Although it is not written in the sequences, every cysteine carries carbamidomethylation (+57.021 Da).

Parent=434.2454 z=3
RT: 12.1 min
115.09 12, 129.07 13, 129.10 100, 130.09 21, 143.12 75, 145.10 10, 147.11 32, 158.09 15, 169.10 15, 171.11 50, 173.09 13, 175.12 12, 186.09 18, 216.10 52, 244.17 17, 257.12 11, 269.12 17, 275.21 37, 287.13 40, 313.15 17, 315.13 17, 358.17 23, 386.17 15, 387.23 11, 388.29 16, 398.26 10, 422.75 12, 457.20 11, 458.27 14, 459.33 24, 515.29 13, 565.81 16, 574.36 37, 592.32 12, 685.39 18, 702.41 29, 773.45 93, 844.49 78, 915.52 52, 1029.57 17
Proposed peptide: VATNAAAQN[Deamidated]AIKK
Estimated confidence: 99%
Also possible: none
Modifications: deamidation on N9
Monoisotopic mass: 1299.7147 Da
Matched intensity: 92%
Backbone bonds with an ion: 11 of 12
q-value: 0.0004
Organism: Homo sapiens
Observed mass: 1299.714 Da
Ion assignments: 147.11 -> y1; 275.21 -> y2; 388.29 -> y3; 459.33 -> y4; 574.36 -> y5; 702.41 -> y6; 773.45 -> y7; 387.23 -> y7 2+; 844.49 -> y8; 422.75 -> y8 2+; 915.52 -> y9; 458.27 -> y9 2+; 1029.57 -> y10; 515.29 -> y10 2+; 565.81 -> y11 2+; 171.11 -> b2; 129.10 -> y1-H2O; 130.09 -> y1-NH3; 685.39 -> y6-NH3; 592.32 -> y12-H2O 2+; 143.12 -> a2; 244.17 -> a3; 145.10 -> internal-AT-CO; 158.09 -> internal-NA-CO; 173.09 -> internal-AT; 186.09 -> internal-NA; 216.10 -> internal-TN; 257.12 -> internal-NAA; 269.12 -> internal-ATN-H2O; 287.13 -> internal-ATN; 315.13 -> internal-AQN[Deamidated]; 358.17 -> internal-ATNA; 386.17 -> internal-AAQN[Deamidated]

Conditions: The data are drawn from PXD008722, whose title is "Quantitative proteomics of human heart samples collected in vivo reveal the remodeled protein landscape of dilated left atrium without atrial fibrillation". Material from Homo sapiens was analysed. The sample: material: right atrium biopsy; clinical group: mitral valve regurgitation; fraction: 9. Digest: trypsin. The instrument in this experiment was Q Exactive; ions were fragmented by HCD.